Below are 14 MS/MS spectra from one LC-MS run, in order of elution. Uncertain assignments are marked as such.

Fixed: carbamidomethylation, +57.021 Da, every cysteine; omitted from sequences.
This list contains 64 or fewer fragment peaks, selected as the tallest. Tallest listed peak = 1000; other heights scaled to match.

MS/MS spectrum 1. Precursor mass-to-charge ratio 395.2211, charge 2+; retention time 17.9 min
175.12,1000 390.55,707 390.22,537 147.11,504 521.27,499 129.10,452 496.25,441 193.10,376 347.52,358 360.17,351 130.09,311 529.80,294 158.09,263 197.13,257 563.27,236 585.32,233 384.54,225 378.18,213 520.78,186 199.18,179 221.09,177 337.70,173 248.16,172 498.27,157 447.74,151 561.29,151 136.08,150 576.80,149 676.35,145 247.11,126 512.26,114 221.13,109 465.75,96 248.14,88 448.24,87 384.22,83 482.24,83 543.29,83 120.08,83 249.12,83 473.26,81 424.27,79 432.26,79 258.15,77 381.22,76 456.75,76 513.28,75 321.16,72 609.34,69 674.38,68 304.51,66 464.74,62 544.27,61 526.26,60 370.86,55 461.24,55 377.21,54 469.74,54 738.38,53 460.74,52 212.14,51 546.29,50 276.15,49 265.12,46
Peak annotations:
| m/z | ion |
|---|---|
| 129.10 | y1-H2O |
| 130.09 | y1-NH3 |
| 147.11 | y1 |
| 199.18 | a2 |
| 258.15 | y2-H2O |
| 276.15 | y2 |
| 448.24 | y4 |
| 563.27 | y5 |
| 676.35 | y6 |
Interpretation: IIDTAEK 85%
Molecular formula: C34H60N8O13 | Error: -0.4 ppm | Species: Dicentrarchus labrax

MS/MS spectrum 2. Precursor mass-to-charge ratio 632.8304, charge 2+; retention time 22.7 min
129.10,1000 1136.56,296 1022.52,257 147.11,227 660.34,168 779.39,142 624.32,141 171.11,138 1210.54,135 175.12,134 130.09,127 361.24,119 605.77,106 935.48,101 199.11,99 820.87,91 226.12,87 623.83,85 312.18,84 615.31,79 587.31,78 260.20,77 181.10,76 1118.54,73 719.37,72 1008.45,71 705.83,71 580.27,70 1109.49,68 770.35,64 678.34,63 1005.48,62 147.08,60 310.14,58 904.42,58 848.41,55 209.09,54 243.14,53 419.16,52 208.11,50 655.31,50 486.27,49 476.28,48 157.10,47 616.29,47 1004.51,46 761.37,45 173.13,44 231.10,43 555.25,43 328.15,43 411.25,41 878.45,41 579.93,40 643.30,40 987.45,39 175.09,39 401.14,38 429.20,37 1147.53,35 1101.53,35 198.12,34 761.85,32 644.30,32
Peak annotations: none
Interpretation: unidentified

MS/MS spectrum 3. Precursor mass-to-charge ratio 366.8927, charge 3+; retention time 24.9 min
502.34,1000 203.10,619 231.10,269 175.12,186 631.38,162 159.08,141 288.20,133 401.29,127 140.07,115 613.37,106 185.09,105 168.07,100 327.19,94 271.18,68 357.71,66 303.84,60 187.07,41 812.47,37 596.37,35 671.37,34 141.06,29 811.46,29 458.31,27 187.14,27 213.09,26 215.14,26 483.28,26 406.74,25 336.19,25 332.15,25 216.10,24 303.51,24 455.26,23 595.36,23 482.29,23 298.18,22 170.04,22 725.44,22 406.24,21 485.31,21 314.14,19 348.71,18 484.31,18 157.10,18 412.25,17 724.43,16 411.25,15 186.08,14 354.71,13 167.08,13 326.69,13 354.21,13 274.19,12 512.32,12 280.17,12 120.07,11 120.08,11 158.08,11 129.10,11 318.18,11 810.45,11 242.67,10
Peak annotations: none
Interpretation: no reliable match

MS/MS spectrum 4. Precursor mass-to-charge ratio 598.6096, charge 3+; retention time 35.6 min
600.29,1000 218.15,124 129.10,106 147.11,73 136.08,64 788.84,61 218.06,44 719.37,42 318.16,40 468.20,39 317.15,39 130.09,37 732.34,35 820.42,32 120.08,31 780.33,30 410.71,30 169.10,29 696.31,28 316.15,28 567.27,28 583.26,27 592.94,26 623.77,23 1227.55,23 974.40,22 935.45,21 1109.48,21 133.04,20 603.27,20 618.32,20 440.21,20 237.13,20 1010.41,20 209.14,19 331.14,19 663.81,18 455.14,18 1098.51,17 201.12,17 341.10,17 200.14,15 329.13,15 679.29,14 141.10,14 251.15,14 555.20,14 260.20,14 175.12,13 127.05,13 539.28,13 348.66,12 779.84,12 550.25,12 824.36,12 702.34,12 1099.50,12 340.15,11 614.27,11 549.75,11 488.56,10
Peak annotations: none
Interpretation: not identified

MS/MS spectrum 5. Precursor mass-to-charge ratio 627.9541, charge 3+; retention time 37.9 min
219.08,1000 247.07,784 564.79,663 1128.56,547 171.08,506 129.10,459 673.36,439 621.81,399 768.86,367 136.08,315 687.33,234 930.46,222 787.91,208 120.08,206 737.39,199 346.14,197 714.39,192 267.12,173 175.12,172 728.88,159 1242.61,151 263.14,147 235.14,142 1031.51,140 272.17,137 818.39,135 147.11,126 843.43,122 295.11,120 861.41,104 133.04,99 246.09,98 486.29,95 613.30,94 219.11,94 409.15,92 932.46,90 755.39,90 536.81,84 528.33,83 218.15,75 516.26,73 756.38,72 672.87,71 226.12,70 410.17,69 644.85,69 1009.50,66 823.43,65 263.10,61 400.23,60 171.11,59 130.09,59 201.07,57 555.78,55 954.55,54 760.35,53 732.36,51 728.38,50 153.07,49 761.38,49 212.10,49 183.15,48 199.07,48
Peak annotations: none
Interpretation: unidentified

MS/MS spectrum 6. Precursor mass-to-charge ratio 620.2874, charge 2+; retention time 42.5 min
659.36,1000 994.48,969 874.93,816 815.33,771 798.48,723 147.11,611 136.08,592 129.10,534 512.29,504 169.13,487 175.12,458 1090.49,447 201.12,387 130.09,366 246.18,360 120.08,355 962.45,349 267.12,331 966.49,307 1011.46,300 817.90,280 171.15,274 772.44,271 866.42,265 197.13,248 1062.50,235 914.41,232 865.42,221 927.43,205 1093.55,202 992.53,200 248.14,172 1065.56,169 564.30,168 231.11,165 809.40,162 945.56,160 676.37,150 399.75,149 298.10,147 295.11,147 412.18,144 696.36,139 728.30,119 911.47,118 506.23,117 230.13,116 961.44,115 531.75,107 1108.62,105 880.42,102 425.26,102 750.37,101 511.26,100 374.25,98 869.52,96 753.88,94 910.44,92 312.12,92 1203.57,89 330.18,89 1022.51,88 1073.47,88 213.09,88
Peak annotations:
| m/z | ion |
|---|---|
| 136.08 | Imm-Y |
| 175.12 | y1 |
| 201.12 | a2 |
| 506.23 | y8++ |
| 728.30 | y5 |
| 815.33 | y6 |
| 914.41 | y7 |
| 1011.46 | y8 |
Interpretation: DIPVSYTCER 90%
Molecular formula: C52H82N14O19S | Error: +0.1 ppm | Species: Dicentrarchus labrax

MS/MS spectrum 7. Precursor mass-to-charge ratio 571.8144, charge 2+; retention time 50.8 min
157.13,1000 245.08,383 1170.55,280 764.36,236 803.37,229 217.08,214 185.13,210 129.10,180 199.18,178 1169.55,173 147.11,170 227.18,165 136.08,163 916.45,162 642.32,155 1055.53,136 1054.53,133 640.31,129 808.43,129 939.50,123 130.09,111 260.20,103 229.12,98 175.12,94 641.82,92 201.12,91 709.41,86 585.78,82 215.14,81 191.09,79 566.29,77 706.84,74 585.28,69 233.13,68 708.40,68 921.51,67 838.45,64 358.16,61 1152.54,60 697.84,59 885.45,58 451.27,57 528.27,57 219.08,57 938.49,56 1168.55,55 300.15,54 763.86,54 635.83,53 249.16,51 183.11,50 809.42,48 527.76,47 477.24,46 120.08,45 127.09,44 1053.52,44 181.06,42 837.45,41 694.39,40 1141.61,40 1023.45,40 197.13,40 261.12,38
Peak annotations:
| m/z | ion |
|---|---|
| 136.08 | Imm-Y |
| 175.12 | y1 |
| 199.18 | a2 |
| 227.18 | b2 |
| 477.24 | y4 |
| 640.31 | y5 |
| 803.37 | y6 |
| 916.45 | y7 |
Interpretation: LLIYYTSNR 45%; alternatively LLIYYSTNR 45%
Apparently also in the isolation window: ALDQLDDTEYRELK, charge 3, m/z 570.28; its peaks: y1 147.11, b2 185.13, y2 260.20, b3 300.15, y5 708.40, y6 837.45, y7 938.49, y8 1053.52, y9 1168.55

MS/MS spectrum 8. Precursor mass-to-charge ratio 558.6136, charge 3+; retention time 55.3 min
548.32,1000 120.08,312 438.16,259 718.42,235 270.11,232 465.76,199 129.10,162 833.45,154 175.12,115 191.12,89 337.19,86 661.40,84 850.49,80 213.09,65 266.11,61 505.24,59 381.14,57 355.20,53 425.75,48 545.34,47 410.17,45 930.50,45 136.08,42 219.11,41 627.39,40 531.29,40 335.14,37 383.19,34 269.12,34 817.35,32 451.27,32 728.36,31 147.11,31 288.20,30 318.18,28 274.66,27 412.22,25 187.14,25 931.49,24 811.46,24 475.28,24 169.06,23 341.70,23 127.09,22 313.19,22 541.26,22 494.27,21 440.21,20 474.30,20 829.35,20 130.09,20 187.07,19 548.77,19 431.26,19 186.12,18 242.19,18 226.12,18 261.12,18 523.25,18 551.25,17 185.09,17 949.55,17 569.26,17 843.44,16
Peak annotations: none
Interpretation: unassigned

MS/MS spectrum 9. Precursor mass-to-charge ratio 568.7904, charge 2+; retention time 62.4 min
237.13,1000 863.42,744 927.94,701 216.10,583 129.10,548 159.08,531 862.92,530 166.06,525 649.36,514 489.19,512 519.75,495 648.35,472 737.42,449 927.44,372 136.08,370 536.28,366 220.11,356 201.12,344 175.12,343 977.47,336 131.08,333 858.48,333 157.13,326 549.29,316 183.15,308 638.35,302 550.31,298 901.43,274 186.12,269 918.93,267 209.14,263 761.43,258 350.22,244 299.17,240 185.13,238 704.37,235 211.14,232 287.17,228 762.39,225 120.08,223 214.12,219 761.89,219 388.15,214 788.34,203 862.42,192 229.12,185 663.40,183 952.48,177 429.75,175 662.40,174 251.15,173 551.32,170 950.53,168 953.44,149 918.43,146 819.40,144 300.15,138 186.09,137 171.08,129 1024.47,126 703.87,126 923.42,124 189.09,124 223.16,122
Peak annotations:
| m/z | ion |
|---|---|
| 136.08 | Imm-Y |
| 175.12 | y1 |
| 429.75 | y7++ |
| 648.35 | y5 |
| 761.43 | y6 |
| 858.48 | y7 |
Interpretation: YDPLVTSWR 90%
Molecular formula: C53H77N13O15 | Error: +0.0 ppm

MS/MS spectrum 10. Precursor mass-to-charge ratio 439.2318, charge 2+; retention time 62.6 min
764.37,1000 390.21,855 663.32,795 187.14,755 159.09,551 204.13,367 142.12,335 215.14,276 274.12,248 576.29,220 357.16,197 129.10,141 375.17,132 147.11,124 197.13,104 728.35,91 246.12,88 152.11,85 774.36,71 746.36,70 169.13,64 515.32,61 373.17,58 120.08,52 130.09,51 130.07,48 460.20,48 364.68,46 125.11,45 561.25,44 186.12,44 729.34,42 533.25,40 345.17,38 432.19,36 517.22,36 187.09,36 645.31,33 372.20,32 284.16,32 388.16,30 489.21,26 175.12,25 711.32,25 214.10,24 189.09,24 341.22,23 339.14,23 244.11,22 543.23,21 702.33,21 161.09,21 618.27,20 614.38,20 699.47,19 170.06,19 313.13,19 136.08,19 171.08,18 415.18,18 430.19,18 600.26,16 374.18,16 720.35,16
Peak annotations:
| m/z | ion |
|---|---|
| 129.10 | y1-H2O |
| 130.09 | y1-NH3 |
| 147.11 | y1 |
| 186.12 | y2-H2O |
| 204.13 | y2 |
| 246.12 | a2 |
| 274.12 | b2 |
| 374.18 | a3 |
| 489.21 | b4 |
| 746.36 | y7-H2O |
| 764.37 | y7 |
Interpretation: LCQSKGGK 55%

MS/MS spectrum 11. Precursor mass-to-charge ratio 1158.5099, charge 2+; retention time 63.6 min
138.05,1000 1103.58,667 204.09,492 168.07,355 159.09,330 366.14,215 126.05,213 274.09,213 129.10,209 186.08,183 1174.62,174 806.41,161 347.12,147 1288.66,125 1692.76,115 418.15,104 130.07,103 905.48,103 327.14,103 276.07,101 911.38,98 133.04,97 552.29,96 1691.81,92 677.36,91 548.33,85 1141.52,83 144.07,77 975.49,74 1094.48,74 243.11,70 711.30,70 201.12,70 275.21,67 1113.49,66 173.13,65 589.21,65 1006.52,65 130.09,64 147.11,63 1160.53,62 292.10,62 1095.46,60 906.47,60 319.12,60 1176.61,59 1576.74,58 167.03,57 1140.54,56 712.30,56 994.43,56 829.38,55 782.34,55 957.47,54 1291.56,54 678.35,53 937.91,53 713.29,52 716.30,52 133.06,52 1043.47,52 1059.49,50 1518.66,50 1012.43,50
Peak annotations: none
Interpretation: no peptide assigned

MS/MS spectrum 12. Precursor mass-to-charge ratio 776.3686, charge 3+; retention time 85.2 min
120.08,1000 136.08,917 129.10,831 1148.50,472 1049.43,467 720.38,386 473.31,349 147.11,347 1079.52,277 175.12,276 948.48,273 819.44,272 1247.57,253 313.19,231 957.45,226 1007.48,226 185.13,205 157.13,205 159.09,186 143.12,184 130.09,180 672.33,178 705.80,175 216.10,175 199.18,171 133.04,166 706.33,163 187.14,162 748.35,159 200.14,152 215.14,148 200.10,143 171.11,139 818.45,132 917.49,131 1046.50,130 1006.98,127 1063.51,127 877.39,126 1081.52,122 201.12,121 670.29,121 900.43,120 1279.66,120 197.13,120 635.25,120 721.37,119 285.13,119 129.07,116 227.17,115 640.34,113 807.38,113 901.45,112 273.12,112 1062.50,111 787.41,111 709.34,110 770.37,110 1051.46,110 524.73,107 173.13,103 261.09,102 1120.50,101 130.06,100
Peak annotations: none
Interpretation: no confident match

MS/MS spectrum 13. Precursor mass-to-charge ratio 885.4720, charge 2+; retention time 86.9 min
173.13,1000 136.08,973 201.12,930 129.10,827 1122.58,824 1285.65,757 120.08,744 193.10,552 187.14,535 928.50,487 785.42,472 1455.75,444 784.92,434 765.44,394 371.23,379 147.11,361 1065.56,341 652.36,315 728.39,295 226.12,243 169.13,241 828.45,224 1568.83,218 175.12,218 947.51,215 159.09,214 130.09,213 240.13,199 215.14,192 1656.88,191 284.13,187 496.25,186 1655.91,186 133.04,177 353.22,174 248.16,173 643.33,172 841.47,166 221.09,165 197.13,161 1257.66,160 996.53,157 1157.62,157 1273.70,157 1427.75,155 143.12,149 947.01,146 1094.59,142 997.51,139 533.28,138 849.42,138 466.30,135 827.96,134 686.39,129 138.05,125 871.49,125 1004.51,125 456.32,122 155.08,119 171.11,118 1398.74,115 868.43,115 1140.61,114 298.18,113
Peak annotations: none
Interpretation: unassigned

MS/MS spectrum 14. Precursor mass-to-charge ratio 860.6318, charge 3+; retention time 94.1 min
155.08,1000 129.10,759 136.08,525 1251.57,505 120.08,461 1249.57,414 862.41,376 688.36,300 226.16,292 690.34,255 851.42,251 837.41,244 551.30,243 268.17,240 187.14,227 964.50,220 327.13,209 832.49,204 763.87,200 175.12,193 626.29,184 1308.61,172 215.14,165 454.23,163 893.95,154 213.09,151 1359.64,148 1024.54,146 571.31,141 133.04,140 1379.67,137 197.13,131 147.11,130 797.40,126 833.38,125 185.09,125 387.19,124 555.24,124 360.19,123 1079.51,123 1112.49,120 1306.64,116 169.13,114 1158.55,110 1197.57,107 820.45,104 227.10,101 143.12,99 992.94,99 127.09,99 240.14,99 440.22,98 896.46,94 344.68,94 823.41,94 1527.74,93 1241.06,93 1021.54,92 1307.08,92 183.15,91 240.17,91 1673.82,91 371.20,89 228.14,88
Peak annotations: none
Interpretation: unassigned

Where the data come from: Sample: Dicentrarchus labrax. Sample conditions: material: blood serum. Peptides were generated by digestion with trypsin. The instrument used was Orbitrap Exploris 480.